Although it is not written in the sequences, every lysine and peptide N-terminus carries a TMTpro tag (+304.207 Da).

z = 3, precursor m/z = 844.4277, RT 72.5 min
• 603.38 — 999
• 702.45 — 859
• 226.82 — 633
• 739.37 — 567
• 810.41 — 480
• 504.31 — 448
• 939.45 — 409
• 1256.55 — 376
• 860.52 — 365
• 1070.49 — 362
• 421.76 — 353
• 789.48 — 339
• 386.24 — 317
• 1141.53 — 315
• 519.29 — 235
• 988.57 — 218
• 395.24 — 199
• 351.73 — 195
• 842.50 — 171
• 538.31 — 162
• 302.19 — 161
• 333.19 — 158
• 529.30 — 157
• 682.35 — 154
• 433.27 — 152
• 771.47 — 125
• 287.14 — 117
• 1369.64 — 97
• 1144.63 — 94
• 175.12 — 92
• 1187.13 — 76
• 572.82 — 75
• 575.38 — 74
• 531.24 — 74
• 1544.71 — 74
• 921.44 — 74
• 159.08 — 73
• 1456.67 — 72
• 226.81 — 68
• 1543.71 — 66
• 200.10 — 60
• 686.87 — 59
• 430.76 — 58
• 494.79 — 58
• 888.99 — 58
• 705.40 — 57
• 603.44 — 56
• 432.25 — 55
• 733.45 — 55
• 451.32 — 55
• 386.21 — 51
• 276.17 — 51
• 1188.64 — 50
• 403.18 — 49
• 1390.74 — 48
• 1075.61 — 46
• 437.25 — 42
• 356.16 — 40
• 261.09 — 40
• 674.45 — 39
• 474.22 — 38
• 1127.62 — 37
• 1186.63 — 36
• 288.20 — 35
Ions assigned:
ion	m/z
y1 +R	175.12
y2 +T	276.17
y3 +G	333.19
y4 +V	432.25
y5 +S	519.29
y6 +Y	682.35
y7 +G	739.37
y8 +A	810.41
y9 +E	939.45
y10 +M	1070.49
y11 +A	1141.53
y12 +D	1256.55
y13 +L	1369.64
y14 +S	1456.67
y15 +S	1543.71
b1 +Q	433.27
b2 +A	504.31
b3 +V	603.38
b4 +V	702.45
b5 +S	789.48
b6 +A	860.52
b7 +Q	988.57
b11	1390.74
y9-H2O	921.44
b5-H2O	771.47
b6-H2O	842.50
b9-H2O	1144.63
a3	575.38
a4	674.45
int(SA)	159.08
int(AQ)	200.10
int(ME)	261.09
int(SAQ)	287.14
int(VSAQ)	386.21
int(SSLD)	403.18
y15 M+1	1544.71
Sequence: QAVVSAQSSLDAMEAGYSVGTR (prob. 99%)
Modified residues: only the fixed ones
Chemical formula: C100[13C]7H176N28[15N]2O38S
Theoretical neutral mass: 2530.2658 Da
Share of listed intensity explained: 71%
Cleavages seen: 21 of 21
Neutral mass: 2530.261 Da
Order not shown by the fragments: none

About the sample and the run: Cleaved with trypsin. Instrument = Orbitrap Fusion Lumos.